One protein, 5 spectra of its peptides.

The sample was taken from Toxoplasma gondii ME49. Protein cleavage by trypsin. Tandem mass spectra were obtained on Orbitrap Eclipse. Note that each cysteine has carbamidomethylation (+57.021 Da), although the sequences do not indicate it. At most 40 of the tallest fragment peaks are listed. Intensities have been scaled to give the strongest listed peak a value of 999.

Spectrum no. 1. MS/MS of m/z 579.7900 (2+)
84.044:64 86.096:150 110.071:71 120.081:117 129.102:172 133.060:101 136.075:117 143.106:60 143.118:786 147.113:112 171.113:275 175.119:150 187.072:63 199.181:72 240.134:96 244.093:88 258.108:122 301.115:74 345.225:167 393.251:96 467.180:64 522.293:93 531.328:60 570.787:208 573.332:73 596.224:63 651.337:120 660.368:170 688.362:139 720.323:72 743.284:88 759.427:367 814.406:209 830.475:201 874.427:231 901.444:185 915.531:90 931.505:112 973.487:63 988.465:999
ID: AVSSYEEFVK (confidence 0.99)
Fragment annotation: 84.044: E-H2O immonium, 120.081: F immonium, 129.102: y1-H2O, 136.075: Y immonium, 143.118: a2, 147.113: y1, 171.113: b2, 240.134: b3-H2O, 393.251: y3, 467.180: SSYE internal, 522.293: y4, 570.787: p-H2O 2+, 651.337: y5, 814.406: y6, 901.444: y7, 988.465: y8

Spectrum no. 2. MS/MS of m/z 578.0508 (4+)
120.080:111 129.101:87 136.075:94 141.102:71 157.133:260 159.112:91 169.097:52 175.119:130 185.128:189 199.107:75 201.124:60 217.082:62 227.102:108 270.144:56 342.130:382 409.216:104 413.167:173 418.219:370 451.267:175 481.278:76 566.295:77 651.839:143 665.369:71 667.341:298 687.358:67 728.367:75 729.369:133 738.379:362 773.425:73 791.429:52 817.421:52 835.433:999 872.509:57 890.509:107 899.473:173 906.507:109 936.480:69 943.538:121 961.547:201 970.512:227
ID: EKHPVSLVAPEDATPATDYIR (confidence 0.99)
Fragment annotation: 136.075: Y immonium, 141.102: AP-CO internal, 169.097: AP internal, 175.119: y1, 199.107: TP internal, 201.124: SL internal, 217.082: TD internal, 227.102: PE internal, 270.144: ATP internal, 342.130: PED internal, 409.216: y7-H2O 2+, 413.167: APED internal, 418.219: y7 2+, 451.267: y3, 481.278: b9 2+, 566.295: y4, 651.839: b12 2+, 667.341: y5, 687.358: b13 2+, 729.369: b14-NH3 2+, 738.379: y6, 773.425: b7-H2O, 817.421: y7-H2O, 835.433: y7, 890.509: b8, 936.480: y8, 943.538: b9-H2O, 961.547: b9

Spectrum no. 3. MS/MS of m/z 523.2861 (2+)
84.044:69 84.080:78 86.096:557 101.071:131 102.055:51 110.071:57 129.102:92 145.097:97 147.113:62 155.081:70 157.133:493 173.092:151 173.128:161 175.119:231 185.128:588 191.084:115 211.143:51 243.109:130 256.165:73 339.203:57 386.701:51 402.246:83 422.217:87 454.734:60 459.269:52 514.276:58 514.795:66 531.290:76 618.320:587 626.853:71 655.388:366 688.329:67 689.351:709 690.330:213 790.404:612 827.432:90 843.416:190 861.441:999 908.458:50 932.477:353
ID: LAATASENIR (confidence 0.99)
Fragment annotation: 84.044: E-H2O immonium, 86.096: L/I immonium, 102.055: E immonium, 145.097: AT-CO internal, 155.081: AT-H2O internal, 157.133: a2, 173.092: AT internal, 175.119: y1, 185.128: b2, 256.165: b3, 339.203: b4-H2O, 386.701: y7-H2O 2+, 402.246: y3, 422.217: y8-H2O 2+, 514.276: p-H2O 2+, 531.290: y4, 618.320: y5, 689.351: y6, 790.404: y7, 861.441: y8, 932.477: y9

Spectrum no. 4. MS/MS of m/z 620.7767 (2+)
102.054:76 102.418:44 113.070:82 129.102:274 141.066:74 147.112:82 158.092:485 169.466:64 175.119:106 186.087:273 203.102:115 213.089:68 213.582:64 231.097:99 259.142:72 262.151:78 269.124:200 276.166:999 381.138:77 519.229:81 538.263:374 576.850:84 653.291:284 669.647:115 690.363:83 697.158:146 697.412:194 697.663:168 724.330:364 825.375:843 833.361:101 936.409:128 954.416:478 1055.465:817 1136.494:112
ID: NATETADFDTR (confidence 0.99)
Fragment annotation: 102.054: E immonium, 158.092: a2, 175.119: y1, 186.087: b2, 203.102: TE-CO internal, 213.089: TE-H2O internal, 231.097: TE internal, 259.142: a3, 269.124: b3-H2O, 276.166: y2, 519.229: y9-H2O 2+, 538.263: y4, 653.291: y5, 724.330: y6, 825.375: y7, 936.409: y8-H2O, 954.416: y8, 1055.465: y9

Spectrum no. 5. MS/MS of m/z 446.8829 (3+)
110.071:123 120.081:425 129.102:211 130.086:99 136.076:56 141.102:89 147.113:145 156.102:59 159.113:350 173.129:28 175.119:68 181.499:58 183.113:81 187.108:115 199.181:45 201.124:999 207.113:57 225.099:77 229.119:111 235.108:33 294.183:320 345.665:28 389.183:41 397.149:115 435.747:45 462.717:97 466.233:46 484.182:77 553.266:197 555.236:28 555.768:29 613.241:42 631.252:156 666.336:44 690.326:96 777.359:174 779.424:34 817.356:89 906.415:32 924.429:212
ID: DLSVFSHSGDFK (confidence 0.99)
Fragment annotation: 110.071: H immonium, 120.081: F immonium, 129.102: y1-H2O, 130.086: y1-NH3, 147.113: y1, 159.113: SV-CO internal, 187.108: SV internal, 201.124: a2, 207.113: FS-CO internal, 225.099: SH internal, 229.119: b2, 235.108: FS internal, 294.183: y2, 345.665: y6 2+, 389.183: y7 2+, 397.149: HSGD internal, 462.717: y8 2+, 466.233: y4, 553.266: y5, 555.768: y10 2+, 690.326: y6, 777.359: y7, 906.415: y8-H2O, 924.429: y8

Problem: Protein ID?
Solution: PHD-finger domain-containing protein (TGME49_224260, S8EU48).